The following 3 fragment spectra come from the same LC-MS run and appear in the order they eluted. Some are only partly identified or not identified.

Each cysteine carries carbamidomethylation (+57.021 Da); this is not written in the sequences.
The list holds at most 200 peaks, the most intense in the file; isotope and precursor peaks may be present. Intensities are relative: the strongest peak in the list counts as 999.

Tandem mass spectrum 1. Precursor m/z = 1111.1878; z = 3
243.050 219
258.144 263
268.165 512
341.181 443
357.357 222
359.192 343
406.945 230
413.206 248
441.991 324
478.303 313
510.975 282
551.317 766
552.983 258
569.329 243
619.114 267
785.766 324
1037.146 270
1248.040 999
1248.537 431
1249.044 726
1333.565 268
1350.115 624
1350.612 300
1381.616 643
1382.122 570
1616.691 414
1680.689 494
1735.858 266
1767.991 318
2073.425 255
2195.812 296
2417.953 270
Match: TVGTPIPAVPGSTNTGTVPTPDKDSDAM[Oxidation]ETDDK via the M+1 peak
Confidence: weak
Alternatives: none close
Measured neutral mass: 3330.542 Da (M+1 peak)
Explained peaks:
258.14	b3
268.17	internal-PAV
341.18	b4-H2O
359.19	b4
478.30	internal-PIPAV
551.32	b6-H2O
569.33	b6
1248.04	y24 2+
1248.54	y24 2+ 13C
1249.04	y24 2+ 13C2
1381.62	y27 2+
1382.12	y27 2+ 13C
1616.69	y15-CH4SO
1680.69	y15

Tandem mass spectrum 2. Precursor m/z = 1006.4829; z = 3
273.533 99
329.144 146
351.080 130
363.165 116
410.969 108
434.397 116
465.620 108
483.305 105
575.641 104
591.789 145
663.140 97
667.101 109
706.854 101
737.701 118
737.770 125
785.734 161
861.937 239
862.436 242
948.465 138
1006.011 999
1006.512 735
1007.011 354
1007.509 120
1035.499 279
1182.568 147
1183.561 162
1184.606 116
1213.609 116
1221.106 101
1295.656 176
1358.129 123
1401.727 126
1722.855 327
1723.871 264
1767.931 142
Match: TSTGTSGPSRYQ[Deamidated]APGSSVLFSSNLRDDTK
Confidence: weak
Alternatives: none close
Measured neutral mass: 3016.427 Da
Explained peaks:
329.14	b4-H2O
591.79	y10 2+
861.94	y16 2+
862.44	y16 2+ 13C
948.47	y8
1035.50	y9
1182.57	y10
1183.56	b24-H2O 2+
1213.61	y22 2+
1295.66	y11
1722.86	y16
1723.87	y16 13C

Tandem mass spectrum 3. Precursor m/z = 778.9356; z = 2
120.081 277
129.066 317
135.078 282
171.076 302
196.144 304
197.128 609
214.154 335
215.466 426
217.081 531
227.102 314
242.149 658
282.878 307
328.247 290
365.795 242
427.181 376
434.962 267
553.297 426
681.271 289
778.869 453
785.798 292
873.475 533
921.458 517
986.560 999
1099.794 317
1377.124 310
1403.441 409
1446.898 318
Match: QLSELLRPGSSSILG
Confidence: weak
Alternatives: none close
Measured neutral mass: 1555.857 Da
Explained peaks:
214.15	a2
242.15	b2
553.30	b5-H2O
873.48	y9
986.56	y10

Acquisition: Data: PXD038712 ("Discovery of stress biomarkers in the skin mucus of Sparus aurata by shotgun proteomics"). organism=Sparus aurata. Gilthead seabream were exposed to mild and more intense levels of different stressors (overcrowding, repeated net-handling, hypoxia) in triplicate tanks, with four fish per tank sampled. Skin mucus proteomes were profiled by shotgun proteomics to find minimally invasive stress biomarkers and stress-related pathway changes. Sample conditions: material: skin mucus; treatment: hypoxia. Digestion of the proteins employed trypsin. The mass spectrometer was Q Exactive.